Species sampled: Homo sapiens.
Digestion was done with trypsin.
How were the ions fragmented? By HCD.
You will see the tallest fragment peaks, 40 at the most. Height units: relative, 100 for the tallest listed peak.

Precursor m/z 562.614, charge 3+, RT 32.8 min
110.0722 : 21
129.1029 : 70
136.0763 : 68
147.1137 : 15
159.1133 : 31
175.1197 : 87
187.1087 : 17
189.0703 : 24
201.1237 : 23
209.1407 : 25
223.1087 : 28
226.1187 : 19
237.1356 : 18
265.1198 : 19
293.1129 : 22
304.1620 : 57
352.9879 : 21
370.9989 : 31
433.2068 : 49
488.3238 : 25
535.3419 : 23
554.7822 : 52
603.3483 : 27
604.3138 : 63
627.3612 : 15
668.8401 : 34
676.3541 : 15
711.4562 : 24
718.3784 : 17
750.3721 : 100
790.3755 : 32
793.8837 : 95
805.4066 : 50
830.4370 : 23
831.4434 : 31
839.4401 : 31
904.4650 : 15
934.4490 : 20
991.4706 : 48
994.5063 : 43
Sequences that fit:
1) VSYEVPRLHGDEER (0.99)
Formula: C72H112N22O25; Theoretical neutral mass: 1684.8169 Da; Source protein: Protein-arginine deiminase type-3 (PADI3, Q9ULW8); Position in protein: 235-248; Order taken from the database: P6-R7, L8-D11
Fragment matches:
175.1197,y1+
304.1620,y2+
433.2068,y3+
554.7822,y9++
604.3138,y10++
668.8401,y11++
750.3721,y12++
793.8837,y13++
187.1087,b2+
831.4434,b7+
159.1133,a2+
265.1198,YE-CO internal
293.1129,YE internal
676.3541,PRLHGD internal
110.0722,Imm-H
136.0763,Imm-Y